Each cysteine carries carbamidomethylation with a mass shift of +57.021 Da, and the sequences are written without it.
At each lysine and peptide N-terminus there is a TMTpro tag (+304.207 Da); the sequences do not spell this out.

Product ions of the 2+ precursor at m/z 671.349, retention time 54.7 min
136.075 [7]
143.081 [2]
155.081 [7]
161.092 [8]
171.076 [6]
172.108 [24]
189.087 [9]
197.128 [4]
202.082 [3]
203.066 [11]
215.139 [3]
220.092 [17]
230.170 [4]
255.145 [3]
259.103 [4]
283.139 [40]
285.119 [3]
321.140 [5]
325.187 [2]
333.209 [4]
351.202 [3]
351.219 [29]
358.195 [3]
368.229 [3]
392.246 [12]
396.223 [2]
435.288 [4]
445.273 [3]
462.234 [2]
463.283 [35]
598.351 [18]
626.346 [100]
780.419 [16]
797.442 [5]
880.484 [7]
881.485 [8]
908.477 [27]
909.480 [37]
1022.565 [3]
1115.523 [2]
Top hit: SAYPGQITSN
Certainty: secure
Mods: only the fixed ones | Formula: C52[13C]7H93N13[15N]2O20 | Calculated mass: 1340.6897 Da | Matched intensity: 71% | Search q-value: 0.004 | From protein: Serine protease 1 (PRSS1, P00760) | Protein positions: 173-182 | Taxon: Bos taurus | Specificity: one end was not made by the enzyme | Stretches of unproven order: P4-G5, S9-N10
Assigned peaks:
- y2, 220.092
- y3, 321.140
- b1, 392.246
- b2, 463.283
- b3, 626.346
- b5, 780.419
- b6, 908.477
- y2-H2O, 202.082
- y2-NH3, 203.066
- b2-H2O, 445.273
- a2, 435.288
- a3, 598.351
- a6, 880.484
- PG internal, 155.081
- TS-CO internal, 161.092
- TS-H2O internal, 171.076
- TS internal, 189.087
- IT-H2O internal, 197.128
- IT internal, 215.139
- PGQ internal, 283.139
- PGQI internal, 396.223
- imm. Y, 136.075

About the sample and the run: The sample was obtained from Homo sapiens. Protein digestion was performed with trypsin. MS/MS on Orbitrap Exploris 480, fragmentation by HCD.